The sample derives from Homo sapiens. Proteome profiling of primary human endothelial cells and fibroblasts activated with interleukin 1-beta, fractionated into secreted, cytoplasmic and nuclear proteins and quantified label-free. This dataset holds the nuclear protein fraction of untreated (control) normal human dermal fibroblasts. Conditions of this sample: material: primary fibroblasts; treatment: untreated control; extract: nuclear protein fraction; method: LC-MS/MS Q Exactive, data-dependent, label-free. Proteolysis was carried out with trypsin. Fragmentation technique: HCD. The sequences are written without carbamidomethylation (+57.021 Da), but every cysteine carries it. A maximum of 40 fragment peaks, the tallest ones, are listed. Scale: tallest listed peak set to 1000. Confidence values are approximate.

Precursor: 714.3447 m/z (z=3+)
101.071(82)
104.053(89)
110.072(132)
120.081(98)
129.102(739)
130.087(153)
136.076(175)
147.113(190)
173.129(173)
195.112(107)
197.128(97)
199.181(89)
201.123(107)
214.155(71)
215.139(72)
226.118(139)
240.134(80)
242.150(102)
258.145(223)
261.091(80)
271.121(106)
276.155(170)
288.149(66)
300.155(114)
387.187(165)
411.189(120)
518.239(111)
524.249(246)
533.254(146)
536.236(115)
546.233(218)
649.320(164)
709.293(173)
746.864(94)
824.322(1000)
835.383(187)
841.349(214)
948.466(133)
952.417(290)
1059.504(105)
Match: MREEYDKIQIADLMEEK (confidence 99%)
Modified residues: none | Molecular formula: C91H149N23O32S2 | Error: -2.7 ppm | Bond coverage: 12 of 16 | Taxon: Homo sapiens | Measured neutral mass: 2140.012 Da
Annotated peaks:
101.071(82) <immonium Q>
104.053(89) <immonium M>
110.072(132) <?>
120.081(98) <?>
129.102(739) <y1-H2O>
130.087(153) <y1-NH3>
136.076(175) <immonium Y>
147.113(190) <y1>
173.129(173) <?>
195.112(107) <?>
197.128(97) <?>
199.181(89) <?>
201.123(107) <?>
214.155(71) <int. IQ-CO>
215.139(72) <?>
226.118(139) <?>
240.134(80) <?>
242.150(102) <int. IQ>
258.145(223) <y2-H2O>
261.091(80) <int. ME>
271.121(106) <b2-NH3>
276.155(170) <y2>
288.149(66) <b2>
300.155(114) <int. IAD>
387.187(165) <y3-H2O>
411.189(120) <?>
518.239(111) <a4>
524.249(246) <b8-H2O^2+>
533.254(146) <b8^2+>
536.236(115) <y4>
546.233(218) <b4>
649.320(164) <y5>
709.293(173) <b5>
746.864(94) <b12^2+>
824.322(1000) <b6>
835.383(187) <y7>
841.349(214) <?>
948.466(133) <y8>
952.417(290) <b7>
1059.504(105) <y9-NH3>